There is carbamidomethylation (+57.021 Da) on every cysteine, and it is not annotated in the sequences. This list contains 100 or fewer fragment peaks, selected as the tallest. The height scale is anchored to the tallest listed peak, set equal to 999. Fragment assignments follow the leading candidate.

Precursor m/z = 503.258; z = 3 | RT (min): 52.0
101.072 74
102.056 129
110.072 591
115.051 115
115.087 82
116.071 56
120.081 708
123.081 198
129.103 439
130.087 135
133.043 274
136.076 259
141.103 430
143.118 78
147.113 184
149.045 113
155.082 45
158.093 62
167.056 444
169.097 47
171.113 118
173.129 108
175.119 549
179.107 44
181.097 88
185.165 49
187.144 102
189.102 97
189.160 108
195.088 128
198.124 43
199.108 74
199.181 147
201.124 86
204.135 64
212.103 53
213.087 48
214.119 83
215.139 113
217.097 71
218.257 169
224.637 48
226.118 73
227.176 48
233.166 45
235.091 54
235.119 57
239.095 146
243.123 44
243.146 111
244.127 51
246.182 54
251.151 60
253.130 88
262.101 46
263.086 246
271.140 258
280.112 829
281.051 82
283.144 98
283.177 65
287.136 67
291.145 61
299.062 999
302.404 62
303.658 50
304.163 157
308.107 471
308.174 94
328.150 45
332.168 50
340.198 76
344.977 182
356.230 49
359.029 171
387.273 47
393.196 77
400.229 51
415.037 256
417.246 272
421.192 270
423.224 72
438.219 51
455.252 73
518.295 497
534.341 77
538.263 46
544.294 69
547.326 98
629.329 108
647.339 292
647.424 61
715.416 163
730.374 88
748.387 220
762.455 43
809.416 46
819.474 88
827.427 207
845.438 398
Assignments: 175.12 y1 | 304.16 y2 | 417.25 y3 | 518.30 y4 | 647.34 y5 | 748.39 y6 | 845.44 y7 | 423.22 y7++ | 544.29 y8++ | 308.11 b2 | 421.19 b3 | 332.17 b4++ | 158.09 y1-NH3 | 287.14 y2-NH3 | 629.33 y5-H2O | 730.37 y6-H2O | 827.43 y7-H2O | 133.04 a1 | 280.11 a2 | 393.20 a3 | 328.15 internal PTE | 102.06 immonium E | 120.08 immonium F
Plausible peptides:
1. CFIK[GG]PTETLER (confidence 0.99)
Modifications: a diglycine remnant of ubiquitin on K4
Intensity explained: 38%
Cleavages seen: 9 of 10
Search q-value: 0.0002
Protein match: Protein CLEC16A (CLEC16A, Q2KHT3)
Residues: 364-374
Organism: Homo sapiens
Residues whose order the peaks leave open: C1-F2

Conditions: The material is from Homo sapiens. Recorded for this sample: strain: U2OS; material: cells; treatment: MG132 (proteasome inhibitor); dose: 10 µM; time: 4 h; medium: DMEM with 10% fetal bovine serum; extract: diGly (K-ε-GG) antibody enrichment; fraction: pool P1. The digestion used trypsin. For these measurements the instrument was Q Exactive and fragmentation was done by HCD.